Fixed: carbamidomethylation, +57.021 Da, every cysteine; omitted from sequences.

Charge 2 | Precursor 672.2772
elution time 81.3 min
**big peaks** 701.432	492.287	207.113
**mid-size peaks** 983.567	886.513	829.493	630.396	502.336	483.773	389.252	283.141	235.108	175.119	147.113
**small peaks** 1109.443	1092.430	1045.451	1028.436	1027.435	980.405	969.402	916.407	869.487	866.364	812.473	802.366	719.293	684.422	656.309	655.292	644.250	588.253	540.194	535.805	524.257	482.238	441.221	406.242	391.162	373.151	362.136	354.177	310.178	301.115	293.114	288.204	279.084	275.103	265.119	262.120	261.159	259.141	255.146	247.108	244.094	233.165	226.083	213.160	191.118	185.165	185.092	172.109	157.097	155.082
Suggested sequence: AYENFMM[Oxidation]MYK (prob. 90%); AYENFMMM[Oxidation]YK (prob. 5%)
Positional isomers that this scan does not fully resolve.
Mods: oxidation on M7; Monoisotopic mass: 1342.5396 Da; Share of listed intensity explained: 35%; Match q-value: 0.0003; Order not fixed by the main ion series: A1-Y2
Peak annotations for the first candidate:
  147.113 y1
  310.178 y2
  441.221 y3
  588.253 y4
  719.293 y5
  866.364 y6
  980.405 y7
  1109.443 y8
  235.108 b2
  524.257 y4-CH4SO
  655.292 y5-CH4SO
  802.366 y6-CH4SO
  916.407 y7-CH4SO
  1045.451 y8-CH4SO
  1092.430 y8-NH3
  207.113 a2
  373.151 internal ENF-H2O
  391.162 internal ENF
  540.194 internal NFMM[Oxidation]

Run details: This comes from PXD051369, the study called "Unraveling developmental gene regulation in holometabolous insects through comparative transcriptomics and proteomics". The sample under study is from Bombyx mori. Enzyme used for proteolysis: trypsin. The instrument was Orbitrap Exploris 480, and the fragmentation method was HCD.